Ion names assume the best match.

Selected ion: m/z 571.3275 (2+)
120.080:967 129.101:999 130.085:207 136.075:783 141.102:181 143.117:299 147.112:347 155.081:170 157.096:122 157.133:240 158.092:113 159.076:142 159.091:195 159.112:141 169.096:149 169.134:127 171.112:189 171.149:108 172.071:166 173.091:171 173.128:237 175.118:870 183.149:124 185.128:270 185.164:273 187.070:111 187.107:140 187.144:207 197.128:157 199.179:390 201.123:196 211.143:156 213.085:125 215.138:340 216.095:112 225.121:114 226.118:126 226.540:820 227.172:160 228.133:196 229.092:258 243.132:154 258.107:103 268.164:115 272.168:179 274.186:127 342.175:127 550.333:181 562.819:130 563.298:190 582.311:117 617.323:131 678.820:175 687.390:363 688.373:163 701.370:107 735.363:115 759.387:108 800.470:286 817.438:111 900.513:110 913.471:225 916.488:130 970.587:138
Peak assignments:
y1 +R: 175.118
y4 +YVL: 550.333
y5 +H: 687.390
y6 +L: 800.470
y8 +GI: 970.587
b2 +NG: 172.071
b3 +G: 229.092
b4 +I: 342.175
y1-NH3: 158.092
internal GGI: 228.133
imm. Y: 136.075
Suggested sequence: NGGILHYVLR
Est. probability: 0.99
Modifications: none | Formula: C52H84N16O13 | Mass error: +0.1 ppm | Share of listed intensity explained: 24% | Neutral mass: 1140.640 Da | Order not shown by the fragments: N1-G2, Y7-L9

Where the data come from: Proteolytic enzyme: trypsin. Run on Orbitrap Exploris 480, fragmented with HCD.